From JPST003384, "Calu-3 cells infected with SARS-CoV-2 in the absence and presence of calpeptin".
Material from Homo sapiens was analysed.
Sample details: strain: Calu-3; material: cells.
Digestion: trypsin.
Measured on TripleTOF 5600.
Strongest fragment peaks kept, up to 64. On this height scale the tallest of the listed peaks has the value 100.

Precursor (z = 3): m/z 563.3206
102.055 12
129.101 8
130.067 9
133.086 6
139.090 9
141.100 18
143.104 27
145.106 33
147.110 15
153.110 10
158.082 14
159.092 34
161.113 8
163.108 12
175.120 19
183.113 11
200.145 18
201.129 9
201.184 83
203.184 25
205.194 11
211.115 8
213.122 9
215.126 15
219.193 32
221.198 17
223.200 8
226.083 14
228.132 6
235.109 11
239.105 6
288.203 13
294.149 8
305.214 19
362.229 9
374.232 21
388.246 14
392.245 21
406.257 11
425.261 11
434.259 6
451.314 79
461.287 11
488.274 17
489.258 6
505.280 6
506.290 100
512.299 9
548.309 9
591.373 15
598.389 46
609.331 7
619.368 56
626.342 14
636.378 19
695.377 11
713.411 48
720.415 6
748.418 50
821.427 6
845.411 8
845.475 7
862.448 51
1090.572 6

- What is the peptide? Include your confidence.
  (itraq8)-SNLENIDFK(itraq8)
Confidence in the match: high
Alternative assignments: none found

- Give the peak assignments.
  506.290 b2, 451.314 y1, 619.368 b3, 862.448 b5, 748.418 b4, 713.411 y3, 598.389 y2, 392.245 b1, 305.214 cleaved tag, 488.274 b2-H2O, 591.373 a3, 102.055 immonium E, 1090.572 b7, 489.258 b2-NH3

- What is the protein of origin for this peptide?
  Adenylosuccinate lyase (ADSL, P30566), residues 67 to 75.

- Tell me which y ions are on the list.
  y1, y2 and y3.

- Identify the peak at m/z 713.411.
  You are looking at y3 at m/z 713.411, which corresponds to the last 3 residues (DFK), charge 1+.

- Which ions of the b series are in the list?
  b1, b2, b3, b4, b5 and b7.